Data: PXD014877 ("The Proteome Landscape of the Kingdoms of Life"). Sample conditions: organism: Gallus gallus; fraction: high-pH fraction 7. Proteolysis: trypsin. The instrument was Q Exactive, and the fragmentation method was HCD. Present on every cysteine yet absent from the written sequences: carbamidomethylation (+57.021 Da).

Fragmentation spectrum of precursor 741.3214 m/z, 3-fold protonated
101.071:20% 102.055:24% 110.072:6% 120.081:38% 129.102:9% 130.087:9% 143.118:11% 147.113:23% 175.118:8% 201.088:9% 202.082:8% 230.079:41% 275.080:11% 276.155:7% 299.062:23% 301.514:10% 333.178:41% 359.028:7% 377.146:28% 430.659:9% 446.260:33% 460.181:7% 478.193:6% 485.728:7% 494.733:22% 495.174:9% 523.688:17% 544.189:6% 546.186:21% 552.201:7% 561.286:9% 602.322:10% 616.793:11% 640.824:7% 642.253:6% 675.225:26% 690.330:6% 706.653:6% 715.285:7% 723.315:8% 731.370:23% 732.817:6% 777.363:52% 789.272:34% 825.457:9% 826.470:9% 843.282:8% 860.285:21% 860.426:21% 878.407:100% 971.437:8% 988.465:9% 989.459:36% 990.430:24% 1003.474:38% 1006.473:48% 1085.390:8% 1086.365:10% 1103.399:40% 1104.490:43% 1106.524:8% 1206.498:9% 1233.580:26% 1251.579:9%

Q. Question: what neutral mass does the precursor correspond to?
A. Evaluating 3 × (m/z − 1.00728) gives 2220.942 Da.

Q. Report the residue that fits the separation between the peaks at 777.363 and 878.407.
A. The gap amounts to 101.044; the matching residue is threonine (T) at residue mass 101.048.

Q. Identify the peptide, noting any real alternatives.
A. M(ox)PDDAENAEGGLQTSEDIGEK (prob. 0.99)

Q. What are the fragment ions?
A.
147.113	y1
276.155	y2
333.178	y3
446.260	y4
561.286	y5
690.330	y6
777.363	y7
878.407	y8
1006.473	y9
1233.580	y12
546.186	b5
675.225	b6
789.272	b7
1103.399	b11
129.102	y1-H2O
130.087	y1-NH3
988.465	y9-H2O
494.733	y9-H2O++
843.282	b8-NH3
1085.390	b11-H2O
1086.365	b11-NH3
201.088	AE internal
101.071	immonium Q
102.055	immonium E

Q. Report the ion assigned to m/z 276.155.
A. The ion observed at m/z 276.155 is y2. It represents the last 2 residues (EK), charge 1+.

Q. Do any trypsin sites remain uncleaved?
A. No missed sites.